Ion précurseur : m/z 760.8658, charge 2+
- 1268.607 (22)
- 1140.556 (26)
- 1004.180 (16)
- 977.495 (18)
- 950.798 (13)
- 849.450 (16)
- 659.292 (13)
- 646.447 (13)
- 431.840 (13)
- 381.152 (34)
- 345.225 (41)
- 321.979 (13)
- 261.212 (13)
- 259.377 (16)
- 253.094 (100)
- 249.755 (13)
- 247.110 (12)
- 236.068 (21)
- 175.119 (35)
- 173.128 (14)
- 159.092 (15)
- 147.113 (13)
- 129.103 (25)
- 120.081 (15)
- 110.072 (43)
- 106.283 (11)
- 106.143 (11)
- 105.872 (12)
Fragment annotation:
mz,ion
175.119,y1 +R
345.225,y3 +AV
849.450,y7
977.495,y8 +Q
1140.556,y9 +Y
253.094,b2 +DH
381.152,b3 +Q
110.072,imm. H
120.081,imm. F
Candidates, best first:
1) DHQYQFLEDAVR, 0.99
PTMs: none | Molecular formula: C67H97N19O22 | Precursor mass error: +7.6 ppm | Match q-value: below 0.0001 | Order not shown by the fragments: D1-H2, F6-D9, A10-V11

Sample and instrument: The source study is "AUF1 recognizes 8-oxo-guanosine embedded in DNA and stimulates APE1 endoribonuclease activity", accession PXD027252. The sample material stems from Homo sapiens. Proteolysis: trypsin. Acquisition details: instrument Q Exactive, fragmentation HCD.